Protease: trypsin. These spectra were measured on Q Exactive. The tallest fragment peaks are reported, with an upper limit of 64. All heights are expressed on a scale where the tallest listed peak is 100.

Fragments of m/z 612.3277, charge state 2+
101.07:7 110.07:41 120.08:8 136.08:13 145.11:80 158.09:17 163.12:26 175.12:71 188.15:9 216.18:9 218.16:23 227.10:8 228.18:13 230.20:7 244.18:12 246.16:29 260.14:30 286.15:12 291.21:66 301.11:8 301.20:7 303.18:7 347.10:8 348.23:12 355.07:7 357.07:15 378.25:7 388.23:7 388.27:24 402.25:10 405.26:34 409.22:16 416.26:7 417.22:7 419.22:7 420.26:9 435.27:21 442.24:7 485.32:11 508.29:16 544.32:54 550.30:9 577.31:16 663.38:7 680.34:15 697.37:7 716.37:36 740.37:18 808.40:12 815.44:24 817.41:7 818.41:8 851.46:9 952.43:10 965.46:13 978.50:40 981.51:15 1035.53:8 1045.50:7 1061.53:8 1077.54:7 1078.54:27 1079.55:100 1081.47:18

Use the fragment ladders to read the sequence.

The precursor m/z of 612.3277 at charge 2+ translates to a neutral mass of 1222.641 Da.

y ions in order from the C-terminus, measured from water plus a proton (19.018):
y1 175.12: +156.10 = R
y2 303.18: +128.06 = Q
y3 416.26: +113.08 = L/I
y4 544.32: +128.06 = Q
y6 716.37: +172.05 = a gap (could be D + G, in either order)
y7 815.44: +99.07 = V
y8 978.50: +163.06 = Y
Whole peptide (MH+) minus the last y ion: 245.15 = T with the terminal +144.10

We read the b series from the N-terminus, starting from a proton (1.007):
b1 246.16: +245.15 = T with the terminal +144.10
b2 409.22: +163.06 = Y
b3 508.29: +99.07 = V
b5 680.34: +172.05 = a gap (could be D + G, in either order)
b6 808.40: +128.06 = Q
Step from the last b ion to MH+ less water: 397.24 = an open gap

What the steps support is [+144.1021]-TYV(172.05 Da)QLQR; they leave the rest open. L is written for L/I.

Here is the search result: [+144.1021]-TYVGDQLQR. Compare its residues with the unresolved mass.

172.05: GD, 172.048 by calculation
Total: 1222.643 Da calculated, 1222.641 Da from the precursor.

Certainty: confident
Assigned peaks: immonium Q (101.07), immonium Y (136.08), whole tag (145.11), y1-NH3 (158.09), y1 (175.12), a1 (218.16), b1 (246.16), y2-NH3 (286.15), GDQ internal (301.11), y2 (303.18), b2 (409.22), y3 (416.26), b3 (508.29), y4 (544.32), b5 (680.34), y6 (716.37), b6 (808.40), y7 (815.44), y8 (978.50)